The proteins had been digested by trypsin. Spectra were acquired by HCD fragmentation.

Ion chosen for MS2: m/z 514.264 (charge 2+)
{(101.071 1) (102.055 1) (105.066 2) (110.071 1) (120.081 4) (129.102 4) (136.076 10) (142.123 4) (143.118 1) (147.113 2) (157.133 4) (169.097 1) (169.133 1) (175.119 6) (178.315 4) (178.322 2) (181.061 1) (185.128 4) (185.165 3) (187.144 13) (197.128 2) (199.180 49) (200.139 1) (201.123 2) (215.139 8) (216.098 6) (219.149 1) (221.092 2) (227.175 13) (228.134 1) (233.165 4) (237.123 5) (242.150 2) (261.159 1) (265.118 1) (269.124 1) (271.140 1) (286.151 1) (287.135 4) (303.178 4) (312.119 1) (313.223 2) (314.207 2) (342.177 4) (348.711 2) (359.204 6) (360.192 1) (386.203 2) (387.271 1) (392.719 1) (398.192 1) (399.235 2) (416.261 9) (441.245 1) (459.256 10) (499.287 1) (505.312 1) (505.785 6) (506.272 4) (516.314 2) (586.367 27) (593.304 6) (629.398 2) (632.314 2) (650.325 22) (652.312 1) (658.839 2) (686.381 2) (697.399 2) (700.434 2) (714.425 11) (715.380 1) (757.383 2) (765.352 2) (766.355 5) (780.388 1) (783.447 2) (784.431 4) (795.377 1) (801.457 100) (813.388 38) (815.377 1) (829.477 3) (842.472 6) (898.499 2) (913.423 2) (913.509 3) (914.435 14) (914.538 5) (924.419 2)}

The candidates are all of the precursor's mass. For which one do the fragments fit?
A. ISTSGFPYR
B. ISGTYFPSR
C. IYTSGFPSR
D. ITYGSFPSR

Option D.

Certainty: 0.99
Peak labels:
120.081,immonium F
136.076,immonium Y
175.119,y1
187.144,a2
197.128,b2-H2O
215.139,b2
342.177,y3-NH3
359.204,y3
360.192,b3-H2O
398.192,y7-H2O^2
506.272,y4
593.304,y5
632.314,y6-H2O
650.325,y6
795.377,y7-H2O
813.388,y7
914.435,y8